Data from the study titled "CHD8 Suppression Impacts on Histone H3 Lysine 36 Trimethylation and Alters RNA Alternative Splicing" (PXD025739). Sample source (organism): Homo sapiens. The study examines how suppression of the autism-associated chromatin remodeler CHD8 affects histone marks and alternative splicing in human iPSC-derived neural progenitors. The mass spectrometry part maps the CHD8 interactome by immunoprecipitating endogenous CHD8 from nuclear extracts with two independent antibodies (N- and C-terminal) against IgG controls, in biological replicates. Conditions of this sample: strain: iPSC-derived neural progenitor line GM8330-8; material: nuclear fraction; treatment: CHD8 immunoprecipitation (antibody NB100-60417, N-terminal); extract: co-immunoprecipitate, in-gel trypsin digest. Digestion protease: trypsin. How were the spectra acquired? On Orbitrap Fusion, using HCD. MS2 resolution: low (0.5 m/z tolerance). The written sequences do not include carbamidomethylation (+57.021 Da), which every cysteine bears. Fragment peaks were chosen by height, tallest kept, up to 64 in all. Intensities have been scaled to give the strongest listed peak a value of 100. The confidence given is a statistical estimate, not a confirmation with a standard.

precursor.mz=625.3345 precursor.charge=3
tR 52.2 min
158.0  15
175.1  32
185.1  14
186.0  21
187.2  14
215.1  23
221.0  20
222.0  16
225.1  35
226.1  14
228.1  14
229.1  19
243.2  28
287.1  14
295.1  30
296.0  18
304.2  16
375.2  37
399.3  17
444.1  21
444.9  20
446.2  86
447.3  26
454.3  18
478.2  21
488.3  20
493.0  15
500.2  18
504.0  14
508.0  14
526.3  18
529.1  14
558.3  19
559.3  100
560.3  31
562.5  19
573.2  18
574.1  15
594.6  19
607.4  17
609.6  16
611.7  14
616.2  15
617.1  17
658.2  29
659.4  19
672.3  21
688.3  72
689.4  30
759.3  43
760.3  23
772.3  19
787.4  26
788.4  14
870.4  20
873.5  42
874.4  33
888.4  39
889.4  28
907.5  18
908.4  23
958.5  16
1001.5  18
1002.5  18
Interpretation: KTTLQ(deam)VDTLNAELAAER
Confidence: high
Could also be: nothing close
Modifications: deamidation on Q5; Theoretical neutral mass: 1872.9793 Da; Explained intensity: 52%; Bond coverage: 12 of 16; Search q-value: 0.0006; Source protein: Myosin-10 (MYH10, P35580); Protein positions: 1761-1777; Neutral mass: 1872.982 Da; Order not shown by the fragments: K1-T3, L4-V6
Identified fragments: 158.0: y1-17 | 175.1: y1 | 287.1: y2-17 or b5^2+ | 304.2: y2 | 375.2: y3 | 446.2: y4 | 447.3: y4 M+1 | 558.3: b10^2+ | 559.3: y5 | 560.3: y5 M+1 | 658.2: b12^2+ | 672.3: b6 | 688.3: y6 | 689.4: y6 M+1 | 759.3: y7 | 760.3: y7 M+1 | 772.3: y14^2+ | 787.4: b7 | 788.4: b7 M+1 | 870.4: b8-18 | 873.5: y16^2+ or y8 | 888.4: b8 | 889.4: b8 M+1 | 1001.5: b9